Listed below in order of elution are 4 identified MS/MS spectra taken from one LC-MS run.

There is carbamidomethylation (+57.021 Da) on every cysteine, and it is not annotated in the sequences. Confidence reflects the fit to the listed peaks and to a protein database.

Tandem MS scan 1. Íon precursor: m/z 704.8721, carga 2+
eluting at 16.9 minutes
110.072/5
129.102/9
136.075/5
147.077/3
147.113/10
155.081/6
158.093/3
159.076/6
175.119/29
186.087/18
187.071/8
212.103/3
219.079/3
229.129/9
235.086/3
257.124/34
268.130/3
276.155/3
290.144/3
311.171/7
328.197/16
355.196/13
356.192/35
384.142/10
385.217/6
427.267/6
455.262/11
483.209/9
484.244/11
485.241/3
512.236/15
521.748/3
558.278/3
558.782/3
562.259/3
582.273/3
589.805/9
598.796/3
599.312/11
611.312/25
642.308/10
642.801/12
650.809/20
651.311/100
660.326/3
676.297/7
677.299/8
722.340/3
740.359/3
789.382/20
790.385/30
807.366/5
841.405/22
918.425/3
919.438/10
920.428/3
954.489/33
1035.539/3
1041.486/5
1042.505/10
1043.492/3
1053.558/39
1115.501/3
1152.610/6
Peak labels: 147.113: y1, 385.217: y3, 611.312: y5, 740.359: y6, 841.405: y7, 954.489: y8, 1053.558: y9, 186.087: b3, 257.124: b4, 356.192: b5, 455.262: b6, 129.102: y1-H2O, 722.340: y6-H2O, 1035.539: y9-H2O, 158.093: a3, 229.129: a4, 328.197: a5, 427.267: a6, 110.072: immonium H
Assignment: GGAAVVITEPEHTK
Certainty: high
Molecular formula: C61H101N17O21; Order not shown by the fragments: G1-A3, P10-E11, H12-T13

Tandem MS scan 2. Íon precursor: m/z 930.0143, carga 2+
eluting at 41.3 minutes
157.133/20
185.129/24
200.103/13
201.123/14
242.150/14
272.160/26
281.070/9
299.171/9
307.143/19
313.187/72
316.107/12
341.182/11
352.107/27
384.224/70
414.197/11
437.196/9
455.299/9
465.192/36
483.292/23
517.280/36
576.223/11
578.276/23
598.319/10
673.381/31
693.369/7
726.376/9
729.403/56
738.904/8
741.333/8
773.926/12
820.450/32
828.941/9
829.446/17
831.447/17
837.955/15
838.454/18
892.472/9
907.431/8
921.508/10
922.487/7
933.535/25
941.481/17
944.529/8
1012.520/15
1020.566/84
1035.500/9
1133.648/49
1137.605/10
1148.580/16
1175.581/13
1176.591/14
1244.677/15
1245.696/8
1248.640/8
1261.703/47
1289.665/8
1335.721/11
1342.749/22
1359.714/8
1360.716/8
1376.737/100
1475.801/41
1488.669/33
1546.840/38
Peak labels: 307.143: y2, 517.280: y4, 673.381: y5, 820.450: y6, 933.535: y7, 1020.566: y8, 1133.648: y9, 1261.703: y10, 1376.737: y11, 1475.801: y12, 1546.840: y13, 773.926: y13^2, 837.955: y14^2, 185.129: b2, 313.187: b3, 384.224: b4, 483.292: b5, 598.319: b6, 726.376: b7, 1342.749: b12, 1244.677: y10-NH3, 1359.714: y11-NH3, 729.403: y12-H2O^2, 828.941: y14-H2O^2, 829.446: y14-NH3^2, 157.133: a2, 455.299: a5, 921.508: precursor-NH3^2, 200.103: internal QA, 201.123: internal LS, 242.150: internal LQ, 299.171: internal QAV, 414.197: internal QAVD, 838.454: y14^2+i, 1360.716: y11-NH3+i
Assignment: ALQAVDQLSLFRPLCK
Certainty: high
Molecular formula: C83H139N23O23S; Order not shown by the fragments: A1-L2, P13-L14, C15-K16

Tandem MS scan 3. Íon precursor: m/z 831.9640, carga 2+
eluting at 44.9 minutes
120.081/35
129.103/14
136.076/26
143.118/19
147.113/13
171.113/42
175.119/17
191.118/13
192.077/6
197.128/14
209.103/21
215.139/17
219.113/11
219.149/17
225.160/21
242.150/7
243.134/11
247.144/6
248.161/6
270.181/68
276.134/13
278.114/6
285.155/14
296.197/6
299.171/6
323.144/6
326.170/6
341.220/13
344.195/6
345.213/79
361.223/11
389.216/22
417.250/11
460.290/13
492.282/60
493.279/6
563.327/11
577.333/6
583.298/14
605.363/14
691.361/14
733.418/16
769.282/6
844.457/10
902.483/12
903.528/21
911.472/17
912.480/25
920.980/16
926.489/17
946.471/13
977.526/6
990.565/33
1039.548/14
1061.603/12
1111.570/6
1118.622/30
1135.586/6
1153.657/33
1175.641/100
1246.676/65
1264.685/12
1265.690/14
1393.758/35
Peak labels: 147.113: y1, 248.161: y2, 345.213: y3, 492.282: y4, 605.363: y5, 733.418: y6, 903.528: y8, 990.565: y9, 1061.603: y10, 1118.622: y11, 1175.641: y12, 1246.676: y13, 1393.758: y14, 171.113: b2, 270.181: b3, 417.250: b4, 129.103: y1-H2O, 143.118: a2, 191.118: internal FA-CO, 219.113: internal FA, 219.149: internal VF-CO, 242.150: internal LQ, 247.144: internal VF, 276.134: internal FAG, 299.171: internal GLQ, 389.216: internal QIF, 120.081: immonium F
Assignment: GLVFAGGASGLQIFPTK
Certainty: high
Molecular formula: C78H123N19O21; Order not shown by the fragments: G1-L2, G10-L11

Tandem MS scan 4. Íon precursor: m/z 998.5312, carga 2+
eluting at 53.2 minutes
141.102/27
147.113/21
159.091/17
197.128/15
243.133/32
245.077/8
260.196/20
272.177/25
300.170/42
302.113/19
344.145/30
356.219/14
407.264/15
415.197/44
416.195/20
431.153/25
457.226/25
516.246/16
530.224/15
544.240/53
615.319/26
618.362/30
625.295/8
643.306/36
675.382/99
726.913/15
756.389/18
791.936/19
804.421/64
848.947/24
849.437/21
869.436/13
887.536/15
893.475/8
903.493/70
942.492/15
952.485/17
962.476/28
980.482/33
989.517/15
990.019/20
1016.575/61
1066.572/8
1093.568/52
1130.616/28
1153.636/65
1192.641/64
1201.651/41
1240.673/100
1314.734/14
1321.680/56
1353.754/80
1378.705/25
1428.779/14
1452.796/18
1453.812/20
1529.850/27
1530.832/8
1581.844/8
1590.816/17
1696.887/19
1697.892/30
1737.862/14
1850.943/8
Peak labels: 147.113: y1, 260.196: y2, 407.264: y3, 618.362: y5, 675.382: y6, 804.421: y7, 903.493: y8, 1016.575: y9, 1153.636: y10, 1240.673: y11, 1353.754: y12, 726.913: y13^2, 1581.844: y14, 1696.887: y15, 848.947: y15^2, 300.170: b2, 415.197: b3, 544.240: b4, 643.306: b5, 756.389: b6, 980.482: b8, 1093.568: b9, 1192.641: b10, 1321.680: b11, 1378.705: b12, 625.295: b5-H2O, 962.476: b8-H2O, 272.177: a2, 516.246: a4, 952.485: a8, 989.517: precursor-H2O^2, 990.019: precursor-NH3^2, 245.077: internal DE, 302.113: internal WD, 344.145: internal DEV, 416.195: internal GPNF, 431.153: internal WDE, 457.226: internal DEVL, 530.224: internal WDEV, 159.091: immonium W, 1697.892: y15+i
Assignment: LWDEVLSHLVEGPNFLK
Certainty: high
Molecular formula: C94H142N22O26; Order not shown by the fragments: L1-W2, P13-N14

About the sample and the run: The sample was sourced from Homo sapiens. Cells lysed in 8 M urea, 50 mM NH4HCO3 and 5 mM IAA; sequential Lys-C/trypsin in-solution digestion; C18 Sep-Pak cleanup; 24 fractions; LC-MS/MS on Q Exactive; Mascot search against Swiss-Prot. Recorded for this sample: run type: fraction series; strain: Hep3B; material: cells; health: hepatocellular carcinoma; method: Q Exactive, data-dependent LC-MS/MS; fraction: fraction 19. The data were collected using HCD fragmentation.